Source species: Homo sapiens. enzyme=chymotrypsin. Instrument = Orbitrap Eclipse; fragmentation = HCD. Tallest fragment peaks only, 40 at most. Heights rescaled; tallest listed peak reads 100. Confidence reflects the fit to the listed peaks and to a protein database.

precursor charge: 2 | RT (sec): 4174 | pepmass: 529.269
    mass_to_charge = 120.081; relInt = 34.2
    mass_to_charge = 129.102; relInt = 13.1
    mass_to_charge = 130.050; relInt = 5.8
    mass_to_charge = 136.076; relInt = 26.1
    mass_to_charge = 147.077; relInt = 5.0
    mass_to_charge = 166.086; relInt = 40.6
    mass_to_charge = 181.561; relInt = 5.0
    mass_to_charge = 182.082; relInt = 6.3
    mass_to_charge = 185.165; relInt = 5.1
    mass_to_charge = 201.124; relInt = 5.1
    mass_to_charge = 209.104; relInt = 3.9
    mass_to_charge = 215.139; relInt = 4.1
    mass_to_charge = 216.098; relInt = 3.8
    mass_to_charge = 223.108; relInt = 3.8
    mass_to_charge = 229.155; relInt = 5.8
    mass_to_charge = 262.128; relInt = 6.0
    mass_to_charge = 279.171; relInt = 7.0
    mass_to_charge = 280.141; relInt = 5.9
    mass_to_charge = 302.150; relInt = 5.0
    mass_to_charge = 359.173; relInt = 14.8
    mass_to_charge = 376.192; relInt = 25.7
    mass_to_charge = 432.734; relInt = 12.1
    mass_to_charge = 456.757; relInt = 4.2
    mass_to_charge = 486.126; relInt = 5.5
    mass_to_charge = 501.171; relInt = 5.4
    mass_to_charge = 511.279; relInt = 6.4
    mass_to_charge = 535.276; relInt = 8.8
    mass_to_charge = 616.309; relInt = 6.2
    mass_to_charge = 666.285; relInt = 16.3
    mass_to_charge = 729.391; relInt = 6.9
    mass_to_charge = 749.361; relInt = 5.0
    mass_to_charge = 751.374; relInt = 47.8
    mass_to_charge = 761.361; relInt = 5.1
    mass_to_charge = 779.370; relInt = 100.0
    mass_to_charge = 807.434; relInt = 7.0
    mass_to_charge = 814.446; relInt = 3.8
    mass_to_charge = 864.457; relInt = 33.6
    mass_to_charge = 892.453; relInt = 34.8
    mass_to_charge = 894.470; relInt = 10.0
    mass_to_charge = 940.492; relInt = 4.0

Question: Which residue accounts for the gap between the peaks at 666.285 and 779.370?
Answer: They sit 113.085 apart, and that matches leucine or isoleucine (L/I) (residue mass 113.084).

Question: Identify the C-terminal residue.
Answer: Phenylalanine (F).

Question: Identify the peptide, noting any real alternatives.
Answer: YSGRDSLIF
Conf.: high
Other contenders: -

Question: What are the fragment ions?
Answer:
m/z 166.09: y1
m/z 279.17: y2
m/z 807.43: y7
m/z 894.47: y8
m/z 666.29: b6
m/z 779.37: b7
m/z 892.45: b8
m/z 761.36: b7-H2O
m/z 223.11: a2
m/z 751.37: a7
m/z 864.46: a8
m/z 201.12: internal-SL
m/z 120.08: Imm-F
m/z 136.08: Imm-Y